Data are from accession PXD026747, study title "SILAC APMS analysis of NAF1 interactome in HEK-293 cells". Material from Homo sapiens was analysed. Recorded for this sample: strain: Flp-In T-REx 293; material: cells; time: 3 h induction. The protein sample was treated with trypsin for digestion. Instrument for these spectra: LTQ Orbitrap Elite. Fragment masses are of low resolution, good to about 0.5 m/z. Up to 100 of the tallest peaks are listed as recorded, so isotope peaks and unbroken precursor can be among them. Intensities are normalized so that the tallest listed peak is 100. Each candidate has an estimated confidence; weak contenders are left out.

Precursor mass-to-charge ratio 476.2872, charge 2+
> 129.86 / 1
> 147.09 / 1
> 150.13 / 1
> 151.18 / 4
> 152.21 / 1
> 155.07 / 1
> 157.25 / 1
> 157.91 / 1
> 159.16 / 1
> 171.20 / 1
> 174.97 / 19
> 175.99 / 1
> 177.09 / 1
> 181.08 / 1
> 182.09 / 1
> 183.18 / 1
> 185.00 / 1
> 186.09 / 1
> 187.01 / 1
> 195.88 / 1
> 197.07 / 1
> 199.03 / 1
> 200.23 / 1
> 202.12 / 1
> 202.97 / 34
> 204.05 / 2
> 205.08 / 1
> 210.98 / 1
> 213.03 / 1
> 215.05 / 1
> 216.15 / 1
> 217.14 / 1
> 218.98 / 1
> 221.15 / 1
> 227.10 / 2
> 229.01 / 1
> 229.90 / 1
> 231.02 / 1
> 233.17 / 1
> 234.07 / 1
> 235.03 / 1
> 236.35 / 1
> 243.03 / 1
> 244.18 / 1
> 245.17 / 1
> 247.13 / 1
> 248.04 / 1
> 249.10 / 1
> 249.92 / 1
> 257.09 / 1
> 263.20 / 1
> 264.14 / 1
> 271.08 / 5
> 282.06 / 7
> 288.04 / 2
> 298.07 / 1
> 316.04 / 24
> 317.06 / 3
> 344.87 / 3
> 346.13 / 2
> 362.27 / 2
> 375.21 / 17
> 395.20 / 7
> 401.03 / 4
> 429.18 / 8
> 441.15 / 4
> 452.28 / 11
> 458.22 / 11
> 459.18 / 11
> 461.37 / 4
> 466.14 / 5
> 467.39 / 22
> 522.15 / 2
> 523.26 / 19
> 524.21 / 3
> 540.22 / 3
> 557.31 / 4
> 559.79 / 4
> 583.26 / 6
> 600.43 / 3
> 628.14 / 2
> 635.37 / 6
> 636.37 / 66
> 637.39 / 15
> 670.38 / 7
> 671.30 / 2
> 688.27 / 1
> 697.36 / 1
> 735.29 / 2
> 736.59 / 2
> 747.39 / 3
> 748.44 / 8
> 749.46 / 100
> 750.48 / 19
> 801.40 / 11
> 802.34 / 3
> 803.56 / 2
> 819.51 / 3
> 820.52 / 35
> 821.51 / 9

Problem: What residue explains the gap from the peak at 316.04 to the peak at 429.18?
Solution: Spacing 113.14 -> leucine or isoleucine (L/I), residue mass 113.08.

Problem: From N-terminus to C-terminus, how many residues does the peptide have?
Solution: It has 8 residues.

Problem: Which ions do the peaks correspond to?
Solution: 749.46 y6+ | 636.37 y5+ | 820.52 y7+ | 202.97 b2+ | 316.04 b3+ | 467.39 parent-H2O++ | 174.97 a2+ | 750.48 y6+ M+1 | 523.26 y4+ | 375.21 y6++ | 637.39 y5+ M+1 | 801.40 b7+ | 821.51 y7+ M+1 | 429.18 b4+ | 670.38 b6+ | 282.06 y2+ | 395.20 y3+ | 151.18 y1+ | 557.31 b5+ | 524.21 y4+ M+1 | 802.34 b7+ M+1 | 540.22 b5-NH3+ | 288.04 a3+ | 671.30 b6+ M+1

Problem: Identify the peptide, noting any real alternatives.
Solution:
1. MAILQIMK[Label:2H(4)] | 0.99

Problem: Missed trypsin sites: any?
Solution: No missed cleavages.

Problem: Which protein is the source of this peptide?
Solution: Transcription intermediary factor 1-beta (TRIM28, Q13263), residues 297 to 304.

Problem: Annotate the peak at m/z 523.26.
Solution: m/z 523.26 corresponds to y4+, i.e. the last 4 residues (QIMK), charge 1+.